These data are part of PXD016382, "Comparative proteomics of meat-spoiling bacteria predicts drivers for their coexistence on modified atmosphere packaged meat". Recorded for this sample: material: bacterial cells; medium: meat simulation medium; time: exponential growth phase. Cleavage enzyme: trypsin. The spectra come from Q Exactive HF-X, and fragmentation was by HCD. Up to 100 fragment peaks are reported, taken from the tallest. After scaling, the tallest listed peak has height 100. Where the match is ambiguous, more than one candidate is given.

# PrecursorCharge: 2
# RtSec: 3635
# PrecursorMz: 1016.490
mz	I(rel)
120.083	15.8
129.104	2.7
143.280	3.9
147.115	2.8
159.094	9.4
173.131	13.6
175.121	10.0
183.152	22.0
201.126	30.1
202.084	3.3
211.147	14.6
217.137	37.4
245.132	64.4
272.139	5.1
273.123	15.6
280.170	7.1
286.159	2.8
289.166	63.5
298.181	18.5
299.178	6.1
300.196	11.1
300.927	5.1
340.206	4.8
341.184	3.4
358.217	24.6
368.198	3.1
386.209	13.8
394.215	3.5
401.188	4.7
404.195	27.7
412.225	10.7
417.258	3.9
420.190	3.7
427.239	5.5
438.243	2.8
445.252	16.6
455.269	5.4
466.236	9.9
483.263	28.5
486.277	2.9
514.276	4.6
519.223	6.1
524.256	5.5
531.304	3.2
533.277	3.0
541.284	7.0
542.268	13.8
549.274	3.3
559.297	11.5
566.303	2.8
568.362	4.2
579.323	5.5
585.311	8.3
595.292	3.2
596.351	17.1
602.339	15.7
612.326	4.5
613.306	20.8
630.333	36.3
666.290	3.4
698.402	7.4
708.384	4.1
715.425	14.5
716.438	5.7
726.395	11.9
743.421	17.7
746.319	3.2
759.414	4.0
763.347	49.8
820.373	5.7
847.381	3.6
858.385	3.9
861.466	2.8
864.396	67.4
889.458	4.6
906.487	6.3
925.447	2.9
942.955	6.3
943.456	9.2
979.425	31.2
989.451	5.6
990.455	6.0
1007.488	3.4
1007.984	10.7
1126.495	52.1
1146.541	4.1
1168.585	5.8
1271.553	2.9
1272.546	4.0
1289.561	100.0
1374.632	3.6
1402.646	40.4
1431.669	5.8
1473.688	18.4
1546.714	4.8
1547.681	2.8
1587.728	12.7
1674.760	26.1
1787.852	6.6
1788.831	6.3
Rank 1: FPISNAIYFDTPFDDNR
ID confidence: 99%
PTMs: none
Theoretical neutral mass: 2030.9374 Da
Bond coverage: 16 of 16
Precursor neutral mass: 2030.965 Da
Labelled peaks:
  1289.561 y10
  864.396 y7
  245.132 b2
  289.166 y2
  1126.495 y9
  763.347 y6
  1402.646 y11
  217.137 a2
  630.333 b6
  979.425 y8
  201.126 int. IS
  483.263 int. PISNA
  404.195 y3
  1674.760 y14
  358.217 b3
  183.152 int. PI-CO
  613.306 b6-NH3
  298.181 int. PIS
  1473.688 y12
  743.421 b7
  596.351 int. PISNAI
  445.252 b4
  120.083 F immonium
  602.339 a6
  273.123 int. SNA
  211.147 int. PI
  715.425 a7
  386.209 int. ISNA
  542.268 b5-NH3
  173.131 int. IS-CO
  1587.728 y13
  726.395 b7-NH3
  559.297 b5
  412.225 int. PISN
  1007.984 parent-NH3²⁺
  175.121 y1
  943.456 y16²⁺ M+1
  280.170 int. PIS-H2O
  541.284 b5-H2O
  1787.852 y15
  942.955 y16²⁺
  906.487 b8
  519.223 y4
  1168.585 b10
  427.239 b4-H2O
  272.139 y2-NH3
  340.206 b3-H2O
  889.458 b8-NH3
  612.326 b6-H2O
  1272.546 y10-NH3
  417.258 a4
  1007.488 parent-H2O²⁺
  666.290 y5
  202.084 int. SN
  746.319 y6-NH3
  1271.553 y10-H2O